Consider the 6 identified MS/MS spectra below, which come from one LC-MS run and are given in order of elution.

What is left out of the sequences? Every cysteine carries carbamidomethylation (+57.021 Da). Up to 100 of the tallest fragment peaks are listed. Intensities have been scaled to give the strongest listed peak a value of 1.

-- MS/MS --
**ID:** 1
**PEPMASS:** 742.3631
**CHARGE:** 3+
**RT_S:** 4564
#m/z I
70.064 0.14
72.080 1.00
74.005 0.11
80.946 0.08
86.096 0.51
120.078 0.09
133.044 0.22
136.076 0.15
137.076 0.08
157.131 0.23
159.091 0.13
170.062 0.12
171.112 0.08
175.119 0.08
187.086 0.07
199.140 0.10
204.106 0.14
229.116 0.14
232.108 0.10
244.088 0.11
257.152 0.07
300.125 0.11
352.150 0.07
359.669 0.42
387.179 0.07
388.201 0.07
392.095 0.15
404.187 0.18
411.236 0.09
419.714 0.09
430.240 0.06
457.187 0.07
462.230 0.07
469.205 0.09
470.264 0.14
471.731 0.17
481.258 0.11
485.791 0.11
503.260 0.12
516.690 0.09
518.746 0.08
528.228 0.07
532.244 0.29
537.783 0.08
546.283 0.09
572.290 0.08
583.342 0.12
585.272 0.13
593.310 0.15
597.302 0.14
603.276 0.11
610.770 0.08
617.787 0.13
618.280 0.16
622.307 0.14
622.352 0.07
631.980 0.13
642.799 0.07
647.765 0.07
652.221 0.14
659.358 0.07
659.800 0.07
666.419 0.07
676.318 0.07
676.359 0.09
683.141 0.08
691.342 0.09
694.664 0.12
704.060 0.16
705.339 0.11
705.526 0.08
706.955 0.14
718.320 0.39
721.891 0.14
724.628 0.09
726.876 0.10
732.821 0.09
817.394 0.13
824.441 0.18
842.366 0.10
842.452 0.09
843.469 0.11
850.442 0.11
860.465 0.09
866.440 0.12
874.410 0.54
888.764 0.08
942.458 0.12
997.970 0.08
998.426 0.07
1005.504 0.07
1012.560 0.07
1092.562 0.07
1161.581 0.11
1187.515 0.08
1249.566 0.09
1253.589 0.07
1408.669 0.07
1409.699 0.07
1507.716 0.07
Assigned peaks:
m/z 175.119: y1 +R
m/z 404.187: y3 +ND
m/z 532.244: y4 +Q
m/z 718.320: y5 +W
m/z 359.669: y5++
m/z 817.394: y6 +V
m/z 874.410: y7 +G
m/z 610.770: y10++ +SCV
m/z 470.264: b5
m/z 583.342: b6 +L
m/z 842.452: b9 +GTT
m/z 1005.504: b10 +Y
m/z 1092.562: b11 +S
m/z 1408.669: b14 +CVG
m/z 1507.716: b15 +V
m/z 622.352: b7-H2O
m/z 824.441: b9-H2O
m/z 157.131: a2
m/z 352.150: int(TYS)
m/z 72.080: Imm-V
m/z 86.096: Imm-L/I
m/z 133.044: Imm-C(cam)
m/z 136.076: Imm-Y
m/z 159.091: Imm-W
Plausible peptides: {"AIGIDLGTTYSCVGVWQNDR": 0.99}
Molecular formula: C96H149N27O32S
Theoretical neutral mass: 2224.0583 Da
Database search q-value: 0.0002
Observed mass: 2224.067 Da

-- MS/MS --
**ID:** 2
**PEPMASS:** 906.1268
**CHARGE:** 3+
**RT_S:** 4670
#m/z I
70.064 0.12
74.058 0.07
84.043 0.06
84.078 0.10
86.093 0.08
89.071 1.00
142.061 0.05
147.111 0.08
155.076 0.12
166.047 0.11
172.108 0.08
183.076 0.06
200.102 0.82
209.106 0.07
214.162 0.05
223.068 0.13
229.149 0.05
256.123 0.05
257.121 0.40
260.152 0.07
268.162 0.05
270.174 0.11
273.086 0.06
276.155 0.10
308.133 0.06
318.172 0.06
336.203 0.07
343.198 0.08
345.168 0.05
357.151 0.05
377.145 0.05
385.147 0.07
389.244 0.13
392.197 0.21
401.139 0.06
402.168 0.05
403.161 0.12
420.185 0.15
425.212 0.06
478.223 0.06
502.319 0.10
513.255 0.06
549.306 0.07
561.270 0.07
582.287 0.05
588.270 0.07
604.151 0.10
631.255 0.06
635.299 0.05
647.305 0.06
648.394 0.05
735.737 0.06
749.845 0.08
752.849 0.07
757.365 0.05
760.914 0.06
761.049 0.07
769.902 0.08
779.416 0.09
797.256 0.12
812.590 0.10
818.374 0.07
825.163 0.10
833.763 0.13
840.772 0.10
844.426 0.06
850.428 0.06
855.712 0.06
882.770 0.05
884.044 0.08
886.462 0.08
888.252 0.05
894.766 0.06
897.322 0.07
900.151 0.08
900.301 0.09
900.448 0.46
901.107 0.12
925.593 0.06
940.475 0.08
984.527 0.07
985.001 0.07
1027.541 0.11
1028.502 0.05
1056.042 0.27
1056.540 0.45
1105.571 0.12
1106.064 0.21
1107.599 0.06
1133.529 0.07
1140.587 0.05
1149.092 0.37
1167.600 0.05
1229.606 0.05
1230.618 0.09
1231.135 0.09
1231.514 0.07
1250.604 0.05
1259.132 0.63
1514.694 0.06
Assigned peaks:
m/z 147.111: y1 +K
m/z 276.155: y2 +E
m/z 389.244: y3 +L
m/z 502.319: y4 +L
m/z 769.902: y13++
m/z 1027.541: y18++
m/z 1056.042: y19++ +G
m/z 1105.571: y20++ +V
m/z 1149.092: y21++ +S
m/z 1230.618: y22++ +Y
m/z 1259.132: y23++ +G
m/z 200.102: b2 +AQ
m/z 257.121: b3 +G
m/z 420.185: b4 +Y
m/z 1140.587: y21-NH3++
m/z 1250.604: y23-NH3++
m/z 183.076: b2-NH3
m/z 403.161: b4-NH3
m/z 588.270: b6-H2O
m/z 172.108: a2
m/z 900.448: precursor-NH3+++
m/z 74.058: Imm-T
m/z 84.043: Imm-E-H2O
m/z 1056.540: y19++ M+1
m/z 1106.064: y20++ M+1
Plausible peptides: {"AQGYSVGSSLVEEDKYDLATTLLEK": 0.90}
Molecular formula: C119H190N28O44
Theoretical neutral mass: 2715.3491 Da
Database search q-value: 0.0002
Observed mass: 2715.359 Da

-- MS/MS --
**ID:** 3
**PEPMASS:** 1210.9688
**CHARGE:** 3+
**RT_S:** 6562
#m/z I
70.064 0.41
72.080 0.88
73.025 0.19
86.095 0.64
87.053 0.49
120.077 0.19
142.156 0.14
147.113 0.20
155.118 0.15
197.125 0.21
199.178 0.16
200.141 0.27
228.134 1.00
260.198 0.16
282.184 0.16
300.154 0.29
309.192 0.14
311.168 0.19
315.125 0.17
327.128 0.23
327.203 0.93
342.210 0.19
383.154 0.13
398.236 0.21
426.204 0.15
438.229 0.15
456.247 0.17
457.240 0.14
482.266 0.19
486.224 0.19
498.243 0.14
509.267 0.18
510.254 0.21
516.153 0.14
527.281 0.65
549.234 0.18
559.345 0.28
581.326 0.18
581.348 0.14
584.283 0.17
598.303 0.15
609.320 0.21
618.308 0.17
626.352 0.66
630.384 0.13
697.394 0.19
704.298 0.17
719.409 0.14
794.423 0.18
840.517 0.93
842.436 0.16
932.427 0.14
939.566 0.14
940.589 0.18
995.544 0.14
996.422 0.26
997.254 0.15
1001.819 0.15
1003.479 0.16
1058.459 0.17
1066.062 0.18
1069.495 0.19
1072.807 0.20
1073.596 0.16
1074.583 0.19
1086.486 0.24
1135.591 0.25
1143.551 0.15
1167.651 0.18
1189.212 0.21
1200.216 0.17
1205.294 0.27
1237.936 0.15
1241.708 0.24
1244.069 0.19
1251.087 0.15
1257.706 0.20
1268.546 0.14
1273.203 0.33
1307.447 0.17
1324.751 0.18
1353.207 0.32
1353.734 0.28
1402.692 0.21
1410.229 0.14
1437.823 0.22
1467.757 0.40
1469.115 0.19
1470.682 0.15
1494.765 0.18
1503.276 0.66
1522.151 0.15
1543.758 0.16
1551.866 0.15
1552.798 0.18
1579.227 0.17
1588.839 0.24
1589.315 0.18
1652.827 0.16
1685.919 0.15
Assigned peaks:
m/z 147.113: y1 +K
m/z 260.198: y2 +L
m/z 559.345: y5 +AEV
m/z 630.384: y6 +A
m/z 840.517: y8 +PI
m/z 1241.708: y12
m/z 1437.823: y14 +PV
m/z 719.409: y14++
m/z 1551.866: y15 +N
m/z 1273.203: y24++
m/z 1353.207: y25++ +C
m/z 1410.229: y26++ +N
m/z 1467.757: y27++ +D
m/z 1503.276: y28++ +A
m/z 1552.798: y29++ +V
m/z 1652.827: y31++ +EA
m/z 228.134: b2 +NL
m/z 327.203: b3 +V
m/z 456.247: b4 +E
m/z 527.281: b5 +A
m/z 626.352: b6 +V
m/z 697.394: b7 +A
m/z 1086.486: b10 +DNC
m/z 1494.765: y28-NH3++
m/z 309.192: b3-H2O
m/z 438.229: b4-H2O
m/z 509.267: b5-H2O
m/z 510.254: b5-NH3
m/z 609.320: b6-NH3
m/z 200.141: a2
m/z 1205.294: precursor-NH3+++
m/z 300.154: int(VEA)
m/z 581.326: int(PIAAEV)
m/z 70.064: Imm-P
m/z 72.080: Imm-V
m/z 86.095: Imm-L/I
Plausible peptides: {"NLVEAVADNCPDAFIHIISNPVNSTVPIAAEVLK": 0.99}
Molecular formula: C161H260N42O51S
Theoretical neutral mass: 3629.8763 Da
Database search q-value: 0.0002
Observed mass: 3629.885 Da

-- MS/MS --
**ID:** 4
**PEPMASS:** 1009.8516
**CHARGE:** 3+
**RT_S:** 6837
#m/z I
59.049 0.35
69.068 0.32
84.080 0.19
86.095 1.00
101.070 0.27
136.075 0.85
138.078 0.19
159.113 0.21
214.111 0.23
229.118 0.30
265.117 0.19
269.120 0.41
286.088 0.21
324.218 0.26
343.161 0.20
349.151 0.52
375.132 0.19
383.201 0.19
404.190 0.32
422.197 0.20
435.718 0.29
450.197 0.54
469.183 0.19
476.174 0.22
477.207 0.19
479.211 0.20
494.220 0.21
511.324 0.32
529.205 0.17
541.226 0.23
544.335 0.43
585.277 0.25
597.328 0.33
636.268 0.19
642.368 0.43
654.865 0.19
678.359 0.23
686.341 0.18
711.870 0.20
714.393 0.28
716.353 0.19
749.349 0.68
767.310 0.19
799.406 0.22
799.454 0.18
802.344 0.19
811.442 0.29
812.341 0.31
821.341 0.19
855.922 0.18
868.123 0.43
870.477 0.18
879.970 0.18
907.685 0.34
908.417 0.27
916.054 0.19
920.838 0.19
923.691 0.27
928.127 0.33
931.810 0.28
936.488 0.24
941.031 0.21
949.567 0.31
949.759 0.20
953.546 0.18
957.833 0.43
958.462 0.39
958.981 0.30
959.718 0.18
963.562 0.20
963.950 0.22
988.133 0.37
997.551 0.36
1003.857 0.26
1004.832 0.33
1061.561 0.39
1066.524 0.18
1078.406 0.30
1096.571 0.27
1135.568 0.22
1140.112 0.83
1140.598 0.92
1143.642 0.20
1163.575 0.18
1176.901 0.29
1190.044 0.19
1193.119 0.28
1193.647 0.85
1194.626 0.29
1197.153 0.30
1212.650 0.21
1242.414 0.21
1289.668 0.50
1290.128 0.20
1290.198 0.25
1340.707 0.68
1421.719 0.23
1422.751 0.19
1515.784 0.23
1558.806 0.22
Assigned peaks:
m/z 585.277: y5
m/z 811.442: y7 +II
m/z 1096.571: y9 +WV
m/z 1193.647: y10 +P
m/z 597.328: y10++
m/z 1140.112: y20++
m/z 1289.668: y23++ +GEI
m/z 1421.719: y25++ +YT
m/z 349.151: b4
m/z 450.197: b5 +T
m/z 636.268: b7 +GE
m/z 749.349: b8 +I
m/z 1003.857: precursor-H2O+++
m/z 343.161: int(NLD)
m/z 86.095: Imm-L/I
m/z 136.075: Imm-Y
Plausible peptides: {"GGAYTGEISAEMLVNLDIPWVIIGHSER": 0.90}
Molecular formula: C135H211N35O42S
Theoretical neutral mass: 3026.5172 Da
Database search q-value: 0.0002
Observed mass: 3026.533 Da

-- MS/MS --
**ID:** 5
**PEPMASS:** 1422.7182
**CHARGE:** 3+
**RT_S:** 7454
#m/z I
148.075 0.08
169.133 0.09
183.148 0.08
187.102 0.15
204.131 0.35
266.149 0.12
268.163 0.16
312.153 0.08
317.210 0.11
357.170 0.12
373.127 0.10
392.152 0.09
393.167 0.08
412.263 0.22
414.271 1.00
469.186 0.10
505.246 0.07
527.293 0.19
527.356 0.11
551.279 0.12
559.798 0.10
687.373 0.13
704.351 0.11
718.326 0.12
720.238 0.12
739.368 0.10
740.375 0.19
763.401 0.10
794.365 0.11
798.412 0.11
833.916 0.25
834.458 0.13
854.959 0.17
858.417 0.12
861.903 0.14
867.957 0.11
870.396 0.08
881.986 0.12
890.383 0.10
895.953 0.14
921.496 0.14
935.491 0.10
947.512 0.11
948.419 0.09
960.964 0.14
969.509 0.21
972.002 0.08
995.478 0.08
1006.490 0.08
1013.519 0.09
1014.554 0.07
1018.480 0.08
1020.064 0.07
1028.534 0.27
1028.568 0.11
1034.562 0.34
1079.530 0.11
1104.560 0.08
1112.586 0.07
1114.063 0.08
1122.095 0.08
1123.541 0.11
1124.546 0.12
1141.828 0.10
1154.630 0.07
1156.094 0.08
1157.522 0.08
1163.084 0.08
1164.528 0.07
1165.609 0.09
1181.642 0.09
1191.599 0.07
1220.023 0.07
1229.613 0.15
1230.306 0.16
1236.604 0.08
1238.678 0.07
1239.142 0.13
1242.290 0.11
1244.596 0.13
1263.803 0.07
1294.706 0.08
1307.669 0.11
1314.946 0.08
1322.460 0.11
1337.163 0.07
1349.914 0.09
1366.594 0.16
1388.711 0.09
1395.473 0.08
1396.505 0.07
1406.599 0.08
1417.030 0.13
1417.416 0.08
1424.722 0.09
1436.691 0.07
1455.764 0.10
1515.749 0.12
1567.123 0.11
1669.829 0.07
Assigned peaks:
m/z 204.131: y2 +GK
m/z 414.271: y4 +PI
m/z 527.356: y5 +L
m/z 687.373: y6 +C
m/z 834.458: y7 +F
m/z 921.496: y8 +S
m/z 1123.541: y10 +DS
m/z 1307.669: y12 +AL
m/z 1436.691: y13 +E
m/z 895.953: y17++
m/z 412.263: b4
m/z 527.293: b5 +D
m/z 739.368: b7 +PD
m/z 935.491: b9 +PV
m/z 1034.562: b10 +V
m/z 1181.642: b11 +F
m/z 1294.706: b12 +L
m/z 833.916: b15++ +ENE
m/z 1028.534: b18++ +LLY
m/z 1515.749: b28++
m/z 960.964: y18-NH3++
m/z 1112.586: b20-H2O++
m/z 1156.094: b21-H2O++
m/z 1229.613: b22-H2O++
m/z 1417.030: precursor-NH3+++
m/z 268.163: int(PIG)
m/z 312.153: int(DPV)
m/z 1124.546: y10 M+1
Plausible peptides: {"AAIRDPDPVVFLENELLYGESFPVSAEALDSSFCLPIGK": 0.99}
Molecular formula: C194H297N45O61S
Theoretical neutral mass: 4265.1242 Da
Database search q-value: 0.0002
Observed mass: 4265.133 Da

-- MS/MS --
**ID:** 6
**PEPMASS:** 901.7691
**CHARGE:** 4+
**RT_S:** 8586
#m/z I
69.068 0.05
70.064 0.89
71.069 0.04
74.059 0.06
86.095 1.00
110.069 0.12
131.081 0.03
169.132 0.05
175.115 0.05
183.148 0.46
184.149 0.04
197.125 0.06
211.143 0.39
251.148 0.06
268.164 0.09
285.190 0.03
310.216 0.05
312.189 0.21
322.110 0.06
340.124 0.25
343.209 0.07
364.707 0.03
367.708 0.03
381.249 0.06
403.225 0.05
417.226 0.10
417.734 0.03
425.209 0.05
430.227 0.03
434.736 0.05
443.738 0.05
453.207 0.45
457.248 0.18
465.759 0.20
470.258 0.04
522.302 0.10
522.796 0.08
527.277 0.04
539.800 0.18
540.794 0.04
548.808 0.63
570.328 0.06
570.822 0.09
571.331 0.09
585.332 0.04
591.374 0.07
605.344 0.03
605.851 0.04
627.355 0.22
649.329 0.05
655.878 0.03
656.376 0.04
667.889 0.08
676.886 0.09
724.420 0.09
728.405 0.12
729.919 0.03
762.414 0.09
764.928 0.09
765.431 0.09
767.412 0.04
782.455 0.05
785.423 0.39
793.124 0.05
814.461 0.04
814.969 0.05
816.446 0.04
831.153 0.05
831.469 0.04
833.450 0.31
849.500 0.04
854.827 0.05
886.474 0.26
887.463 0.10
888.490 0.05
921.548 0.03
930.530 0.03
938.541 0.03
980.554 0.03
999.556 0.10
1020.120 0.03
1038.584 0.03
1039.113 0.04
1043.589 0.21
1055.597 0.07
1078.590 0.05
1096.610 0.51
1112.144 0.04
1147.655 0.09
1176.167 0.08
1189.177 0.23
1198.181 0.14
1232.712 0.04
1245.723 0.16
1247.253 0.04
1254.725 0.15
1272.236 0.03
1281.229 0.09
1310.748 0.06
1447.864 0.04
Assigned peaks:
m/z 343.209: y3 +PAR
m/z 457.248: y4 +N
m/z 570.328: y5 +I
m/z 627.355: y6 +G
m/z 728.405: y7 +T
m/z 364.707: y7++
m/z 785.423: y8 +G
m/z 886.474: y9 +T
m/z 443.738: y9++
m/z 999.556: y10 +I
m/z 1096.610: y11 +P
m/z 548.808: y11++
m/z 605.344: y12++ +I
m/z 1038.584: y20++
m/z 1176.167: y23++ +GFA
m/z 1232.712: y24++ +I
m/z 1281.229: y25++ +P
m/z 340.124: b3 +DSH
m/z 453.207: b4 +I
m/z 649.329: b6 +PV
m/z 762.414: b7 +L
m/z 833.450: b8 +A
m/z 417.226: b8++
m/z 465.759: b9++ +P
m/z 1043.589: b10 +L
m/z 522.302: b10++
m/z 570.822: b11++ +P
m/z 1310.748: b13 +IG
m/z 655.878: b13++
m/z 764.928: b15++ +FA
m/z 814.461: b16++ +V
m/z 1055.597: b20++
m/z 1112.144: b21++ +L
m/z 1147.655: b22++ +A
m/z 765.431: b22+++
m/z 1198.181: b23++ +T
m/z 1254.725: b24++ +I
m/z 767.412: y8-H2O
m/z 434.736: y9-H2O++
m/z 1078.590: y11-H2O
m/z 539.800: y11-H2O++
m/z 980.554: y19-NH3++
m/z 1272.236: y25-H2O++
m/z 322.110: b3-H2O
m/z 1189.177: b23-H2O++
m/z 1245.723: b24-H2O++
m/z 183.148: int(IP-CO)
m/z 211.143: int(IP)
m/z 251.148: int(HI)
m/z 268.164: int(PIG)
m/z 312.189: int(TIP)
m/z 381.249: int(PVLA)
m/z 470.258: int(PITGT)
m/z 70.064: Imm-P
m/z 74.059: Imm-T
m/z 86.095: Imm-L/I
m/z 110.069: Imm-H
m/z 71.069: Imm-P M+1
m/z 184.149: int(IP-CO) M+1
m/z 605.851: y12++ M+1
m/z 656.376: b13++ M+1
m/z 814.969: b16++ M+1
Plausible peptides: {"DSHIPVLAPLPIGFAVFVVHLATIPITGTGINPAR": 0.99}
Molecular formula: C170H271N43O43
Theoretical neutral mass: 3603.0341 Da
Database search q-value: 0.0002
Observed mass: 3603.047 Da

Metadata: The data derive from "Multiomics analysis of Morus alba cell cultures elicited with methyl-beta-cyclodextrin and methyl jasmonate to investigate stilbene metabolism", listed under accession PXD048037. Source organism: Morus alba. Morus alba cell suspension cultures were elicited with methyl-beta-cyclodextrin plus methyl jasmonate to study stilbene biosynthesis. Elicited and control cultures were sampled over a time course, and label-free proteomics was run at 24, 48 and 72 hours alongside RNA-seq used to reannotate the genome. Lyophilized cells washed, phenol protein extraction, methanol/ammonium acetate precipitation, trypsin digestion, C18 cleanup; Agilent 1290 UHPLC with AdvanceBio Peptide mapping column, 3-40% ACN gradient, 6550 iFunnel Q-TOF, Auto MS/MS top 20, label-free. Digestion enzyme: trypsin. MS instrument: 6550 iFunnel Q-TOF LC/MS | fragmentation: CID.